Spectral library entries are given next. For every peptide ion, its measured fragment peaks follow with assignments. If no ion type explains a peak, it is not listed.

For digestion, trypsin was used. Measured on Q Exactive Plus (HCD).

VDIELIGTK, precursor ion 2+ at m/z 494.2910
129.102	100	y1-H2O
130.086	46	y1-NH3
147.113	62	y1
187.108	58	a2
201.123	57	y4-NH3(2+)
215.102	47	b2
230.150	10	y2-H2O
248.160	21	y2
287.172	14	y3-H2O
305.182	84	y3
356.218	22	internal IEL
358.160	33	internal DIE
418.266	41	y4
471.245	15	internal DIEL
531.351	35	y5
642.382	12	y6-H2O
660.392	28	y6
773.477	21	y7
888.502	16	y8
Estimated probability: 99%